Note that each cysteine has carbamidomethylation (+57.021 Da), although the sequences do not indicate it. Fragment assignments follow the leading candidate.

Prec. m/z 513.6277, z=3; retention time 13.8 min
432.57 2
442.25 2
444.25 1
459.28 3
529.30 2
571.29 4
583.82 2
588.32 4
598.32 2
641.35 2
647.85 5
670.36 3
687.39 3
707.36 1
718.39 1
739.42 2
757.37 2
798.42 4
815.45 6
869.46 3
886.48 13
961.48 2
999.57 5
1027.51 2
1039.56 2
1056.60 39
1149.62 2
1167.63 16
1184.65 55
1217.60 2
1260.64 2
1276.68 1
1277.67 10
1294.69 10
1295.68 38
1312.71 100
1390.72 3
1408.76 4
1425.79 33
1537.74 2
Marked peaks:
| m/z | ion |
|---|---|
| 459.28 | y4+ |
| 588.32 | y5+ |
| 687.39 | y6+ |
| 815.45 | y7+ |
| 886.48 | y8+ |
| 999.57 | y9+ |
| 1056.60 | y10+ |
| 1184.65 | y11+ |
| 1312.71 | y12+ |
| 1425.79 | y13+ |
| 442.25 | y4-NH3+ |
| 571.29 | y5-NH3+ |
| 670.36 | y6-NH3+ |
| 798.42 | y7-NH3+ |
| 869.46 | y8-NH3+ |
| 1039.56 | y10-NH3+ |
| 1167.63 | y11-NH3+ |
| 583.82 | y11-H2O++ |
| 1294.69 | y12-H2O+ |
| 1295.68 | y12-NH3+ |
| 647.85 | y12-H2O++ |
| 1408.76 | y13-NH3+ |
Peptide call: LLQQGLAQVEAGRR
Est. probability: 99%
Molecular formula: C65H115N23O20; Mass error: -4.9 ppm; Matched intensity: 89%; Backbone bonds with an ion: 10 of 13; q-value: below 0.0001; Protein match: Neurosecretory protein VGF (Vgf, Q0VGU4); Protein positions: 299-312; Taxon: Mus musculus; Observed mass: 1537.861 Da; Residues whose order the peaks leave open: A11-R14

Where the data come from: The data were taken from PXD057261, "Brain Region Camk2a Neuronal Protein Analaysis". Sample from Mus musculus. Brain tissue sonicated in urea/SDS lysis buffer, lipid and nucleic acid removal, pre-clearing, enrichment of azide-labelled proteins on DBCO agarose beads, digestion, desalting; nanoElute C18 25 cm, 32 min gradient, timsTOF Pro DDA-PASEF. Sample details: extract: BONCAT-labelled protein enrichment (DBCO beads). Proteins were proteolysed with trypsin. Spectra from timsTOF Pro.